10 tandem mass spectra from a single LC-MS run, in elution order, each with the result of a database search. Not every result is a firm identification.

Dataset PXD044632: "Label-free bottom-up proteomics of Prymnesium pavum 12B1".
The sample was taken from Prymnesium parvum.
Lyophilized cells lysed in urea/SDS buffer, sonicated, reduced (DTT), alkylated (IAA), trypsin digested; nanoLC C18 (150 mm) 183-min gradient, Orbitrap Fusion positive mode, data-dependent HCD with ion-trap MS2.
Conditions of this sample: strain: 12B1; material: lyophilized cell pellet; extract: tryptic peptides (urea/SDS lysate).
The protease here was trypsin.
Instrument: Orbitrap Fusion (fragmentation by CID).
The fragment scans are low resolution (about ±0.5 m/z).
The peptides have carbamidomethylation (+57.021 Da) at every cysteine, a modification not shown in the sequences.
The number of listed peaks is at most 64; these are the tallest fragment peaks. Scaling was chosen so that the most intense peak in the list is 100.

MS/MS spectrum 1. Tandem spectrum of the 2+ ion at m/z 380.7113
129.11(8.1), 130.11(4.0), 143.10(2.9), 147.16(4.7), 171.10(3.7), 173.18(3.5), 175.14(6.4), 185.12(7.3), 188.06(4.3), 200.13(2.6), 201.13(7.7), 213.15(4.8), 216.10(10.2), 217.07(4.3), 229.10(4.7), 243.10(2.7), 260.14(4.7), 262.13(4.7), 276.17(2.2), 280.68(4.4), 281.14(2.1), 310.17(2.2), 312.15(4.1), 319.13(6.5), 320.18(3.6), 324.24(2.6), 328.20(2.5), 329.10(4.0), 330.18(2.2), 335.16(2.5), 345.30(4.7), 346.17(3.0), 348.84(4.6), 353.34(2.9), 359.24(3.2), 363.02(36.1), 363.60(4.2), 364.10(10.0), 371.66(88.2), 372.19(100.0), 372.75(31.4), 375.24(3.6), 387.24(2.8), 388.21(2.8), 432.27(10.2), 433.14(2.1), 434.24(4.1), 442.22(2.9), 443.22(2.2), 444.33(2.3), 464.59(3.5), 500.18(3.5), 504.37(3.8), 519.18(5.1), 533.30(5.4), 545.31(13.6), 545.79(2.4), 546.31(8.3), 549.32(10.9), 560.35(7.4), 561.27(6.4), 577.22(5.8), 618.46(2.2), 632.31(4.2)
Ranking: none found
Observed mass: 759.408 Da

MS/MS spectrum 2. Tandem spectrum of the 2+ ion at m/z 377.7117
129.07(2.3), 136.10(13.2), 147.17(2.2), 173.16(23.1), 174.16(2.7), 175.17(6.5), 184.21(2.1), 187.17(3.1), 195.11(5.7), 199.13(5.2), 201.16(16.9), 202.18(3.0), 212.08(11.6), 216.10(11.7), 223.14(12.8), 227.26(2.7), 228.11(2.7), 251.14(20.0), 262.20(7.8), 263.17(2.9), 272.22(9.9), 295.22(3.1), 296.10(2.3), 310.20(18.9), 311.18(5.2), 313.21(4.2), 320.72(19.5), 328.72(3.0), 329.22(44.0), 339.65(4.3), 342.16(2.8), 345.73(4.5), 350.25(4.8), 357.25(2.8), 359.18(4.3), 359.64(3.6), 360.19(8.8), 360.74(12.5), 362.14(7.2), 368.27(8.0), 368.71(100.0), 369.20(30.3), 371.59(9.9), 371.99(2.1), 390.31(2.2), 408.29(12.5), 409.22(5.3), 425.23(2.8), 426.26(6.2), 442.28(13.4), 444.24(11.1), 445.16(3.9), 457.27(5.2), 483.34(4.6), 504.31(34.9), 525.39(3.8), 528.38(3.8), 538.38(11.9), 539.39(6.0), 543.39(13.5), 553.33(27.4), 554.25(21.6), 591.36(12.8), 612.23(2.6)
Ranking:
- NPTIGPR, probable
Modifications: none
Backbone bonds with an ion: 6 of 6
Observed mass: 753.409 Da
Order not fixed by the main ion series: none
Peak identities: y1 at 175.17, a2 at 184.21, b2-NH3 at 195.11, b2 at 212.08, y2 at 272.22, b3-H2O at 295.22, b3 at 313.21, y6++ at 320.72, y3 at 329.22, parent-H2O++ at 368.71, b4-H2O at 408.29, y4-NH3 at 425.23, b4 at 426.26, y4 at 442.28, b5 at 483.34, y5-H2O at 525.39, y5 at 543.39

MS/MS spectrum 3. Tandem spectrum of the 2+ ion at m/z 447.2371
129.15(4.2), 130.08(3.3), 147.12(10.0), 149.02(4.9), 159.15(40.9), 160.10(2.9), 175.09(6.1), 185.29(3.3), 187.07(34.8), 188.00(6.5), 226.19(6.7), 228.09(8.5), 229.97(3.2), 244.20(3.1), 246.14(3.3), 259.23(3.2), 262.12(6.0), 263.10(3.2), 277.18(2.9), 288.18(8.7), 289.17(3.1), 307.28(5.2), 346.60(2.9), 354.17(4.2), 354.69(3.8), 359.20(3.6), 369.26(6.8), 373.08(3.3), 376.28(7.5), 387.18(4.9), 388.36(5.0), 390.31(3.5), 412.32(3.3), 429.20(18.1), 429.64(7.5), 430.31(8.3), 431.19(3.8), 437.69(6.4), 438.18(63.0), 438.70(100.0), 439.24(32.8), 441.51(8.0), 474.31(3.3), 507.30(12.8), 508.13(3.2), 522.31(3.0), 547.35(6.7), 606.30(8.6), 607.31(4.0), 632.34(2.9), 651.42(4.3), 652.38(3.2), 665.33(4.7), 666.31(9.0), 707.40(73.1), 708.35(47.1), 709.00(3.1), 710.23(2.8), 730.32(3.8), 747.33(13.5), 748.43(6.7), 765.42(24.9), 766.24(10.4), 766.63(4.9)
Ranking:
- KNEFLDK, probable
Modifications: none
Backbone bonds with an ion: 5 of 6
Observed mass: 892.460 Da
Order not fixed by the main ion series: F4-L5
Peak identities: y1-H2O at 129.15, y1 at 147.12, b2-NH3 at 226.19, y2-H2O at 244.20, y2 at 262.12, b3-H2O at 354.17, parent-H2O++ at 438.70, y4 at 522.31, b5 at 632.34, y5 at 651.42, b6-NH3 at 730.32, b6 at 747.33, y6 at 765.42, y6 iso1 at 766.24

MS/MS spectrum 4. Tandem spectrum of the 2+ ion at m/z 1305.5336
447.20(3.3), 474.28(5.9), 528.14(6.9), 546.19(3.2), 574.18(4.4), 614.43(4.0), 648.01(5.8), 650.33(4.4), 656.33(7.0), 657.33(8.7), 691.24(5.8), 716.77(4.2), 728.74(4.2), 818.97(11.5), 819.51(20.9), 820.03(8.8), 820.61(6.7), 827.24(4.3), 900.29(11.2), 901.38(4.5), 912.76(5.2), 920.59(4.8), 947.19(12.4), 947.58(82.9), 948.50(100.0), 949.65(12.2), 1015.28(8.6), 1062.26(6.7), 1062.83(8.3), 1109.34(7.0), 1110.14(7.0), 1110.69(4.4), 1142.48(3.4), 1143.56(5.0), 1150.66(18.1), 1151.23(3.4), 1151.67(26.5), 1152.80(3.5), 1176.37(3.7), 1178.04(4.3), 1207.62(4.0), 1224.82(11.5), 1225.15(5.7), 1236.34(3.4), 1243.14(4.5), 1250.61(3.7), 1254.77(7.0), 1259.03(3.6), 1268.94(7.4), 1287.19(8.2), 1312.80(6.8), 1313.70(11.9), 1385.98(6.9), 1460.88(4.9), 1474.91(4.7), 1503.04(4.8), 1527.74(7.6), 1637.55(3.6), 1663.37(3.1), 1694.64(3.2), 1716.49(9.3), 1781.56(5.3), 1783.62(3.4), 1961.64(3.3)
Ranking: no reliable match
Observed mass: 2609.053 Da

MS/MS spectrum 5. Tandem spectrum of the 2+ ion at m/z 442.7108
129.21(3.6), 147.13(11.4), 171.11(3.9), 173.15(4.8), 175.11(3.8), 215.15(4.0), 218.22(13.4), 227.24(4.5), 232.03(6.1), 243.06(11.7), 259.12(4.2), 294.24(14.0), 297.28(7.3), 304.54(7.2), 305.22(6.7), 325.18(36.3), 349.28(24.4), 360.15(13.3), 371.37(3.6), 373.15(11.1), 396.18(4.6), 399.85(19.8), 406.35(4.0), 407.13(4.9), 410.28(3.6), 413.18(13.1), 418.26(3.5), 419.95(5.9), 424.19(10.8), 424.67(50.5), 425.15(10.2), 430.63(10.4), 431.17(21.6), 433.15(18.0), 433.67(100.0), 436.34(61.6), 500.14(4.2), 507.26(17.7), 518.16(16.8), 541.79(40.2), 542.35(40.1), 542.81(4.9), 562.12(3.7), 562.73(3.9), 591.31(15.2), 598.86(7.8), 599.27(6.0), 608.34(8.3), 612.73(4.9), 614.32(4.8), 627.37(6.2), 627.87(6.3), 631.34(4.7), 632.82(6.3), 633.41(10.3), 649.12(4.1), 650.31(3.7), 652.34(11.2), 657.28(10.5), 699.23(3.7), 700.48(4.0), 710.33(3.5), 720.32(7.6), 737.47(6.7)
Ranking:
- EFTASMAK, confident
Modifications: none
Backbone bonds with an ion: 6 of 7
Observed mass: 883.407 Da
Order not fixed by the main ion series: E1-F2
Peak identities: y1-H2O at 129.21, y1 at 147.13, y2 at 218.22, b2-H2O at 259.12, y3 at 349.28, b3-H2O at 360.15, y4-H2O at 418.26, b4-H2O at 431.17, parent-H2O++ at 433.67, y4 at 436.34, y5 at 507.26, y6-NH3 at 591.31, y6 at 608.34, a7 at 710.33, b7-H2O at 720.32, y7-H2O at 737.47

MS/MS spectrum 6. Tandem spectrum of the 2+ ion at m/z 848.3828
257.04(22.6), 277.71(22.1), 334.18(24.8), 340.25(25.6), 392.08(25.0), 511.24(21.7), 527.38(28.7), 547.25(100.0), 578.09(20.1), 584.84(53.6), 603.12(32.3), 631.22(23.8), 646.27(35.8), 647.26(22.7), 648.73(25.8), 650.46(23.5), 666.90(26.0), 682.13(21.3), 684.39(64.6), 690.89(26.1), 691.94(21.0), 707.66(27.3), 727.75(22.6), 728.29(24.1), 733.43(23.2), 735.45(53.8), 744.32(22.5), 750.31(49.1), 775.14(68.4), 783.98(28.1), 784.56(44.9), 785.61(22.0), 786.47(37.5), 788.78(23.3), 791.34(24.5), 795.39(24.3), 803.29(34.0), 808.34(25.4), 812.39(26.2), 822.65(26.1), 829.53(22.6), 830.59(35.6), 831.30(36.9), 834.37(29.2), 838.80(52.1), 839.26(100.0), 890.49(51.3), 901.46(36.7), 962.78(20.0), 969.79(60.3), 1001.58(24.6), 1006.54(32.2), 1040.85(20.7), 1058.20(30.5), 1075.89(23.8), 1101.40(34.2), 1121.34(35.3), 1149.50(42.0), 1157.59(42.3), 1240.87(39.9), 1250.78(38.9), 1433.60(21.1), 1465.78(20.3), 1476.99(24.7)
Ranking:
- YVAQDTGADLDPSSEK, possible
Observed mass: 1694.751 Da
Peak identities: b3 at 334.18, y5 at 547.25, a6 at 650.46, y13++ at 682.13, b7 at 735.45, y7 at 775.14, parent-H2O++ at 839.26, y8 at 890.49, b11 at 1149.50, y14 at 1433.60

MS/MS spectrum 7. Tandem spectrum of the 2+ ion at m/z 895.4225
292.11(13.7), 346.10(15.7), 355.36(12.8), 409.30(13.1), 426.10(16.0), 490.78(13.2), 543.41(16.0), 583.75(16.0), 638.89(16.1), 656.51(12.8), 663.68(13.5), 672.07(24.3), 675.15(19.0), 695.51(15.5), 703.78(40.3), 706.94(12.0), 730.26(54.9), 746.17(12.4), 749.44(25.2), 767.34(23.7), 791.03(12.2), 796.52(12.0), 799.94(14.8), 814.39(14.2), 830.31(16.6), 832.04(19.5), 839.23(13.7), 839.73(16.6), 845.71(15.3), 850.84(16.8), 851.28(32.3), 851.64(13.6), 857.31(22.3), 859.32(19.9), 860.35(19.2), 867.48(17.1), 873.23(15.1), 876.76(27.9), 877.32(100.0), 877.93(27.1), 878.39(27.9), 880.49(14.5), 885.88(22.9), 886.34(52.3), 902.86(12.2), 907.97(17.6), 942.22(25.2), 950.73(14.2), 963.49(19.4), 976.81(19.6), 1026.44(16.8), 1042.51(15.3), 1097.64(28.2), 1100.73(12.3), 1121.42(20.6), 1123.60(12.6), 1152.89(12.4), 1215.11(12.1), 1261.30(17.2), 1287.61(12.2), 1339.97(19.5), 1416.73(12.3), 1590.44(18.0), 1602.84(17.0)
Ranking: none found
Observed mass: 1788.830 Da

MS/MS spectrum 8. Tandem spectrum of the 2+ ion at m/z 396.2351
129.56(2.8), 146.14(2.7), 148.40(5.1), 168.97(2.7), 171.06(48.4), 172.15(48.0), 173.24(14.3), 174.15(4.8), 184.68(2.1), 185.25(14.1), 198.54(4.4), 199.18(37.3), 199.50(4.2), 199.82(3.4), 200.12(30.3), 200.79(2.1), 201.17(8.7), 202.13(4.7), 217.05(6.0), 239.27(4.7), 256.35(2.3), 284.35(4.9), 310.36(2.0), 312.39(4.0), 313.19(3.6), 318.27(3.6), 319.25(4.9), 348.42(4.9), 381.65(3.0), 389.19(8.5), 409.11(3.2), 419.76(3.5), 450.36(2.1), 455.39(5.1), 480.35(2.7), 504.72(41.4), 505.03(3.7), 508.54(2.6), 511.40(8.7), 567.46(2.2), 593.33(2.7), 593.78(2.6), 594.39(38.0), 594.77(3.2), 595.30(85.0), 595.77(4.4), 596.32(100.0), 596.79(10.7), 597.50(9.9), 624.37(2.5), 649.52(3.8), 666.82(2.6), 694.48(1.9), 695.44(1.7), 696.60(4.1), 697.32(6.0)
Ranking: no peptide assigned
Observed mass: 790.456 Da

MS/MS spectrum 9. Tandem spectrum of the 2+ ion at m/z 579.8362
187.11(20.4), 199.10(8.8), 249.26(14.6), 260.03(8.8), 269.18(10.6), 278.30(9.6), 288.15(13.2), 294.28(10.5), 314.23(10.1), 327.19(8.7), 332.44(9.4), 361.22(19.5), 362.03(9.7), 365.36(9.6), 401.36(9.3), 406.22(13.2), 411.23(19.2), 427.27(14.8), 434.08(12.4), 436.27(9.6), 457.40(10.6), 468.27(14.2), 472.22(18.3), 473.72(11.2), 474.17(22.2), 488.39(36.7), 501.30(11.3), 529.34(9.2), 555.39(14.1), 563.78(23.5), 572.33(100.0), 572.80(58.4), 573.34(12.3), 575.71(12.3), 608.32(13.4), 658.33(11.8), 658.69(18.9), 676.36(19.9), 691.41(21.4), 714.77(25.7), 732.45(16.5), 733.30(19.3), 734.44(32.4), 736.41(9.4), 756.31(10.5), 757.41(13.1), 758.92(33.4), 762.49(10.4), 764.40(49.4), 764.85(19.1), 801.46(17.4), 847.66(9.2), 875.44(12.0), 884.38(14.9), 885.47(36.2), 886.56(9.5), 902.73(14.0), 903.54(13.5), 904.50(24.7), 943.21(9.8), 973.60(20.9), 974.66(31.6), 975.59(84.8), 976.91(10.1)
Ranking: no peptide assigned
Observed mass: 1157.658 Da

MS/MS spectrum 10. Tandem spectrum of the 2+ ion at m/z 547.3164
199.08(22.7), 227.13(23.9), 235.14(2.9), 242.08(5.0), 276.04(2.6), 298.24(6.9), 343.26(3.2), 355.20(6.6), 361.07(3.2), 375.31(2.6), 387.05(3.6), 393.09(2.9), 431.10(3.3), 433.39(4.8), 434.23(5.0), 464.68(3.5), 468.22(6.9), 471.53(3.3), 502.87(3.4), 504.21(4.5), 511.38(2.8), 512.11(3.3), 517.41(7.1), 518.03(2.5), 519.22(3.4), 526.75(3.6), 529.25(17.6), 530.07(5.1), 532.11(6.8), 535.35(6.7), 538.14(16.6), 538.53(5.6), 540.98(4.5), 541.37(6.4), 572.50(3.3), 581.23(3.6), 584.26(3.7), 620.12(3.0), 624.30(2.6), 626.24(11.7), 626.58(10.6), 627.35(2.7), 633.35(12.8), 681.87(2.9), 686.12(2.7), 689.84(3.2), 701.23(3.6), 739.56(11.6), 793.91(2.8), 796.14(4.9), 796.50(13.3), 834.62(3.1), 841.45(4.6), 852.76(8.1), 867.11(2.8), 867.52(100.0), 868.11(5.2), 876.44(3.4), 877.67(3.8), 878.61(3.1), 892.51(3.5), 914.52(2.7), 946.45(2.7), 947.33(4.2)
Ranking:
- LLAYEMLLK, probable
Modifications: none
Backbone bonds with an ion: 3 of 8
Observed mass: 1092.618 Da
Order not fixed by the main ion series: E5-K9
Peak identities: a2 at 199.08, b2 at 227.13, b3 at 298.24, parent-H2O++ at 538.14, y5 at 633.35, y6 at 796.50, y7 at 867.52